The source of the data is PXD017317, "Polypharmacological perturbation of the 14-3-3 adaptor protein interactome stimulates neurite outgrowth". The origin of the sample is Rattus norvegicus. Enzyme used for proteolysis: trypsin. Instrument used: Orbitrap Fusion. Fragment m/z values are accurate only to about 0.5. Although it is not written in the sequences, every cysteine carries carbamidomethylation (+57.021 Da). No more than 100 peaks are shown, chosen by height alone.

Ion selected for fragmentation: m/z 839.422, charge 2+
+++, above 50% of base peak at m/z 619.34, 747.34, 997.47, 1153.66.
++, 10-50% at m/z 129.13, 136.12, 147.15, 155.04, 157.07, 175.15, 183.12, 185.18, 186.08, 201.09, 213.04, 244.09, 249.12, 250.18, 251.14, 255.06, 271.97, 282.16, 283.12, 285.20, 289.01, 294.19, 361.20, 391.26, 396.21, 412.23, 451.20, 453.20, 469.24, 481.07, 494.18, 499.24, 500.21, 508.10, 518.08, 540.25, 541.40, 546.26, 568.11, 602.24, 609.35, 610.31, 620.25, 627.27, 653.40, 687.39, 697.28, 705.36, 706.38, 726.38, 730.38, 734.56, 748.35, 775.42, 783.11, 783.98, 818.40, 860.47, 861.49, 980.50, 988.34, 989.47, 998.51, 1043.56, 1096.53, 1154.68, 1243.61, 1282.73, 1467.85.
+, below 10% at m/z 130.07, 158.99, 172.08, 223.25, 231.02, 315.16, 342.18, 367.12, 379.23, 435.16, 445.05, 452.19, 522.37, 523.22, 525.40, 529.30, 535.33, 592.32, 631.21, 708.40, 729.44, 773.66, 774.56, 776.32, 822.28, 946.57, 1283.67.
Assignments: 175.15 is y1 +R, 391.26 is y3 +SE, 522.37 is y4 +M, 619.34 is y5 +P, 747.34 is y6 +Q, 860.47 is y7 +I, 997.47 is y8 +H, 499.24 is y8++, 1096.53 is y9 +V, 1153.66 is y10 +G, 1282.73 is y11 +E, 1467.85 is y13 +GQ, 734.56 is y13++, 783.11 is y14++ +P, 396.21 is b4, 525.40 is b5 +E, 818.40 is b8 +GVH, 602.24 is y5-NH3, 730.38 is y6-NH3, 980.50 is y8-NH3, 379.23 is b4-NH3, 183.12 is a2, 653.40 is a7, 620.25 is y5 M+1, 748.35 is y6 M+1, 861.49 is y7 M+1, 998.51 is y8 M+1, 1154.68 is y10 M+1, 1283.67 is y11 M+1
Putative peptide: LPGQEGVHIQPMSER (prob. 0.99)
Formula: C71H116N22O23S
Calculated monoisotopic mass: 1676.8304 Da
Intensity explained: 44%
Backbone bonds with an ion: 12 of 14
Protein match: Prickle planar cell polarity protein 2 (Prickle2, A0ABK0LLG8)
Location: 657-671
Protein's organism: Rattus norvegicus
Order not fixed by the main ion series: G3-Q4, S13-E14